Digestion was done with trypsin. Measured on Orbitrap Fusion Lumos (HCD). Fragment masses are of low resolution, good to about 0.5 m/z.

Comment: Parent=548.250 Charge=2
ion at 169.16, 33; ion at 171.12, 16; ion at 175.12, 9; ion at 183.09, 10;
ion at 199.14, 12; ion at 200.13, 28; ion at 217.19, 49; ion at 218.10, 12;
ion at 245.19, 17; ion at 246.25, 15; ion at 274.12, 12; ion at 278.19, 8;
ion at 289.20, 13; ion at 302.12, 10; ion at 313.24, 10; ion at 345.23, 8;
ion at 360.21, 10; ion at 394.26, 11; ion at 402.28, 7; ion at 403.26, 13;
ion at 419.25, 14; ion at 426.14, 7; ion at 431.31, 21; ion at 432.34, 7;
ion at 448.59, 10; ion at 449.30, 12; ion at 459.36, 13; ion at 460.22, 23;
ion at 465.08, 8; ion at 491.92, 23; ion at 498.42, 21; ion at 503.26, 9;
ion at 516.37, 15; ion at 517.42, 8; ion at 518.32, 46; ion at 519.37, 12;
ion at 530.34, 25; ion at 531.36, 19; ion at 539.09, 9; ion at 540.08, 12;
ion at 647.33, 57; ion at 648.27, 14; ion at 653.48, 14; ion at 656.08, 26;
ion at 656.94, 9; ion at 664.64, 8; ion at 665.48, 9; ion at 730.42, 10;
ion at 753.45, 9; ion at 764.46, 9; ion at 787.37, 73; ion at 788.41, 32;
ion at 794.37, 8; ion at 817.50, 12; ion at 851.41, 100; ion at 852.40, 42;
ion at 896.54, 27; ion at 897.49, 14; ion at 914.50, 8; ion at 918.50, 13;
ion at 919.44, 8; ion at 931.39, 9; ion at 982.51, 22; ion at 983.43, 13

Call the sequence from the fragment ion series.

Neutral mass 1094.485 Da (precursor m/z 548.250, 2+).

y-ion ladder, read starting at the C-terminus, from H2O plus a proton (19.018):
y1 175.12: +156.10 = R
y? 289.20: +114.08 = a gap consistent with N, or G + G
y? 360.21: +71.01 = A
y? 431.31: +71.10 = A
y? 518.32: +87.01 = S
y? 647.33: +129.01 = E
y? 794.37: +147.04 = a gap consistent with F, or M(+15.99)
y? 851.41: +57.04 = G
y? 982.51: +131.10 = M
Last y ion to whole peptide (MH+): 112.98 = L/I

The b ions, taken from the N-terminus, build up from a proton (1.007):
b2 245.19: +244.18 = possibly D + E, or F + P, or L/I + M, or M(+15.99) + P (order not shown)
b3 302.12: +56.93 = G
b4 449.30: +147.18 = a gap consistent with F, or M(+15.99)

What the steps support is LMG(147.18 Da)ESAA(114.08 Da)R; they leave the rest open. Leu and Ile weigh the same, so both are written L.

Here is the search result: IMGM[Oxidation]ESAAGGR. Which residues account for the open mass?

Gap 147.18 -> M[Oxidation] (147.035)
Gap 114.08 -> GG (114.043)
The peptide's calculated mass is 1094.485 Da.

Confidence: 0.99
Peaks accounted for: 175.12 is y1, 217.19 is a2, 245.19 is b2, 274.12 is a3, 289.20 is y3, 302.12 is b3, 360.21 is y4, 426.14 is y9^2, 431.31 is y5, 432.34 is y5+i, 449.30 is b4, 491.92 is y10^2, 518.32 is y6, 519.37 is y6+i, 647.33 is y7, 648.27 is y7+i, 794.37 is y8, 851.41 is y9, 852.40 is y9+i, 982.51 is y10, 983.43 is y10+i